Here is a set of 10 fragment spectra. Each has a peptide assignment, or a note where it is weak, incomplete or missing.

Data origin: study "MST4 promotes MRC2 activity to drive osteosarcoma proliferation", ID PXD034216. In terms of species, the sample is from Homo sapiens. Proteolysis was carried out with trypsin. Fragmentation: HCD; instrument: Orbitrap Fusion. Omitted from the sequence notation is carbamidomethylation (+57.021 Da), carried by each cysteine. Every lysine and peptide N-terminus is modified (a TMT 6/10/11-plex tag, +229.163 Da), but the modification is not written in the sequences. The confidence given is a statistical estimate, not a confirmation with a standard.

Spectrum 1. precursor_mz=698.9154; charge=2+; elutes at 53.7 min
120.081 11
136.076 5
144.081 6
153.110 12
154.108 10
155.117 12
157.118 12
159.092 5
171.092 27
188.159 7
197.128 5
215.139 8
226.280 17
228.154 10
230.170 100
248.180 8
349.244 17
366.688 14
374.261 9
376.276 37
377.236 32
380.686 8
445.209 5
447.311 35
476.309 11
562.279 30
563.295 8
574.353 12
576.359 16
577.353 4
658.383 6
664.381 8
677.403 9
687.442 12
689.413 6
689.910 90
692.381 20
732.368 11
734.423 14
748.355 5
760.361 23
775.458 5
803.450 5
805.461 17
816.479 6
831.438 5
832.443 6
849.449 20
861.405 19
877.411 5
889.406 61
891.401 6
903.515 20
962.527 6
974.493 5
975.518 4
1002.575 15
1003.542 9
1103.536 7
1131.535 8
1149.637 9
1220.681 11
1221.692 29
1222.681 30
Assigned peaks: none made
Peptide: no reliable match

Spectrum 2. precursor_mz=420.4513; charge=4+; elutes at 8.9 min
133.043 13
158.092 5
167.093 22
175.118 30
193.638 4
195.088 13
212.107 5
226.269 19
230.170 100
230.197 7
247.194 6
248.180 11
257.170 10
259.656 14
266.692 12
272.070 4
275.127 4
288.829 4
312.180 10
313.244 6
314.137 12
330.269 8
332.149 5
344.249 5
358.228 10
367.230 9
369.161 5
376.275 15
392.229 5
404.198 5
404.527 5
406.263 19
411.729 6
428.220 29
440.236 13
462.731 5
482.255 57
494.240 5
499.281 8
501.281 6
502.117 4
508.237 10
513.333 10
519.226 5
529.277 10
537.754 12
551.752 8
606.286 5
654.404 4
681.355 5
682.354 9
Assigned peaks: 133.043 is immonium C(cam), 158.092 is y1-NH3, 175.118 is y1, 193.638 is b1^2, 212.107 is y3-NH3^2, 230.170 is tag ion, 312.180 is y2, 428.220 is b5^2, 440.236 is y3, 508.237 is b6^2, 529.277 is b2-NH3, 551.752 is b7^2
Peptide: RCPPDCSHQHR
Reliability: high, 90%
Mods: only the fixed ones
Error: -1.1 ppm
Backbone bonds with an ion: 7 of 10
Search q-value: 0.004
Species: Homo sapiens

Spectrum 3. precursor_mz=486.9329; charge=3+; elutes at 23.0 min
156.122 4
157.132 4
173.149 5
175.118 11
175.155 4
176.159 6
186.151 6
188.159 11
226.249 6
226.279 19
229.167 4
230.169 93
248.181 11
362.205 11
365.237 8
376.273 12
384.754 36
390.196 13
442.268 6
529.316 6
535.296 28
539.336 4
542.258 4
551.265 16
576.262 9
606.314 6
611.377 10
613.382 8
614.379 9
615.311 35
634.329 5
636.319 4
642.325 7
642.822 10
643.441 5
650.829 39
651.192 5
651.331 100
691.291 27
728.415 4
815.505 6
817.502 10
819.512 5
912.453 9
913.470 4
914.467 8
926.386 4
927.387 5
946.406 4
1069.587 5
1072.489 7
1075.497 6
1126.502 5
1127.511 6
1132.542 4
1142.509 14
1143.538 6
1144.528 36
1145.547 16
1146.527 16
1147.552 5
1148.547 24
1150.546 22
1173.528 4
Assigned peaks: none made
Peptide: not identified

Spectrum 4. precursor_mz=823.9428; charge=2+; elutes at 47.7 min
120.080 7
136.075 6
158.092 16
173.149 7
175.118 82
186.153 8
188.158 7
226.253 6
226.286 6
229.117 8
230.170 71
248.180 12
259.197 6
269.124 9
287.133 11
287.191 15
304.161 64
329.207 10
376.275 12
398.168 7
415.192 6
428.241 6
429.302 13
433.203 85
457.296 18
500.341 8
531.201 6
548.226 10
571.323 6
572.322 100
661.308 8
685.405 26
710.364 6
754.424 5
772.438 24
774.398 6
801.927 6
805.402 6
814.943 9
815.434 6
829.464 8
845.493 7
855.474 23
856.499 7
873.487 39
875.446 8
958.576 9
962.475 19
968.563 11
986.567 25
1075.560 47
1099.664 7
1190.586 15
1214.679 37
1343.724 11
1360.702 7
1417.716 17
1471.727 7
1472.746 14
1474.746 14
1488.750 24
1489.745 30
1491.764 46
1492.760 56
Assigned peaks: none made
Peptide: not identified

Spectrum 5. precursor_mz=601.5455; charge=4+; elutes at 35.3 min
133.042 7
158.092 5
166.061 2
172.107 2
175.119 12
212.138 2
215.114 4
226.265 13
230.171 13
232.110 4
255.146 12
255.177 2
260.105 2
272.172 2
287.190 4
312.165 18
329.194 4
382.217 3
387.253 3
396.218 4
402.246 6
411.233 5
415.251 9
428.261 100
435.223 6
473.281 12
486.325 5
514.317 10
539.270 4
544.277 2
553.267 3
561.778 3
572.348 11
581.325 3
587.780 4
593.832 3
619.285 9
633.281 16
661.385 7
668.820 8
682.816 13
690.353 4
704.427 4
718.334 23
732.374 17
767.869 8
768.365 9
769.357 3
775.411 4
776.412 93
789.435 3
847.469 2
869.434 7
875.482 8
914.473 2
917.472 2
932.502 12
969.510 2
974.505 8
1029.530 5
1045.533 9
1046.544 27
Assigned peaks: 133.042 is immonium C(cam), 158.092 is y1-NH3, 175.119 is y1, 215.114 is y2-NH3, 230.171 is tag ion, 396.218 is b4^2, 402.246 is y4, 435.223 is y8^2, 473.281 is y5, 553.267 is b7^2, 572.348 is y6, 633.281 is b8^2, 682.816 is b9^2, 718.334 is b10^2, 732.374 is y7, 767.869 is b11^2, 768.365 is b11^2 M+1, 869.434 is y8
Peptide: FREEPGCCVAVHCVAGLGR
Reliability: very high, 99%
Mods: only the fixed ones
Error: -3.3 ppm
Backbone bonds with an ion: 11 of 18
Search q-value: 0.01
Species: Homo sapiens

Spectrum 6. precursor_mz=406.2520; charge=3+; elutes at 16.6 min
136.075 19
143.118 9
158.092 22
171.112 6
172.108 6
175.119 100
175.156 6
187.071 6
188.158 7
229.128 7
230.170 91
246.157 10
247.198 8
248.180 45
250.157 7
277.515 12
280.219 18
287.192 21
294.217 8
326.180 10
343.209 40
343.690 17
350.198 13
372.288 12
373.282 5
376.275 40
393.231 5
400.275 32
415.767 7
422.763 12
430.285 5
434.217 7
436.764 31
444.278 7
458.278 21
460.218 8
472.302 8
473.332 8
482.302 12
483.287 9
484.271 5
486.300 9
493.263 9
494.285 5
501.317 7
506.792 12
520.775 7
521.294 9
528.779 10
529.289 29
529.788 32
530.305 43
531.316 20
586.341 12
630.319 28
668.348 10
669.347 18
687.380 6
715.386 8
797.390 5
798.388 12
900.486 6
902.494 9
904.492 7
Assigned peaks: 158.092 is y1-NH3, 172.108 is y3^2, 175.119 is y1, 229.128 is y2-NH3, 230.170 is tag ion, 246.157 is y2, 294.217 is b1^2, 326.180 is y3-NH3, 343.209 is y3, 486.300 is b5^2, 630.319 is y6
Peptide: KDATPAR
Reliability: low, 40%

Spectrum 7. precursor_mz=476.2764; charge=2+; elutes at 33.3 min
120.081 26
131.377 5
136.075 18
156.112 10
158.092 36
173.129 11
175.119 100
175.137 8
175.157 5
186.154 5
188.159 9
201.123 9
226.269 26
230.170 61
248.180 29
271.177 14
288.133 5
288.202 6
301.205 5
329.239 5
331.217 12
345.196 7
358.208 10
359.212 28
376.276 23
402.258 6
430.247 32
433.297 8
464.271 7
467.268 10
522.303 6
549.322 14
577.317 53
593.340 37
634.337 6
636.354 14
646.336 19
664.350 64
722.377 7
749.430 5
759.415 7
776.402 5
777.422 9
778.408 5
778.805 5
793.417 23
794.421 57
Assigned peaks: none made
Peptide: no reliable match

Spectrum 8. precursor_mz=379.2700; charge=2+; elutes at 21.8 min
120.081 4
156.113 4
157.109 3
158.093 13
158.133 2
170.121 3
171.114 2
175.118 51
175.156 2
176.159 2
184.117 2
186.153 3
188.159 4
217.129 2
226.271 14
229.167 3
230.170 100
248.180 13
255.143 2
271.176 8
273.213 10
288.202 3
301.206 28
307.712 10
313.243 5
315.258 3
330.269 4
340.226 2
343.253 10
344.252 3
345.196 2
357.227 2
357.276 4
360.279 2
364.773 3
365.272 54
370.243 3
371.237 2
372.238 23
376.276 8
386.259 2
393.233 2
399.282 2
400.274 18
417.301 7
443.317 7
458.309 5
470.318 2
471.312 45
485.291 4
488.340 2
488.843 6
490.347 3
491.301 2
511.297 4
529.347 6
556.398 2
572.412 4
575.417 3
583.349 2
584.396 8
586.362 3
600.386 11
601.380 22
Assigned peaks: none made
Peptide: unidentified

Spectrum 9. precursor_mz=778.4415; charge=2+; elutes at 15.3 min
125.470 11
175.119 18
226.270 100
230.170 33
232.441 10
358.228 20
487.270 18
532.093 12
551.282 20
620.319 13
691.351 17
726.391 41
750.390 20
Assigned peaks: none made
Peptide: no peptide assigned

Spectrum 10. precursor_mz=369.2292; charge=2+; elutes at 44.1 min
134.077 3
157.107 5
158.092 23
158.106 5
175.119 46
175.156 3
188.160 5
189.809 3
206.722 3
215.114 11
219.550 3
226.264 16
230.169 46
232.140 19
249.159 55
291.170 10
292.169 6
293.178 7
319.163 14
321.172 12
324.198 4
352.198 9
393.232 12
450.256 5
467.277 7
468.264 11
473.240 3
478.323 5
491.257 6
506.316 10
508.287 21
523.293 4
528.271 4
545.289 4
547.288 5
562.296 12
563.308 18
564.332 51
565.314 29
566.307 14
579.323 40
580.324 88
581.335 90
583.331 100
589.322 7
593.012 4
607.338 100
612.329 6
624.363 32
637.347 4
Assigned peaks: none made
Peptide: no reliable match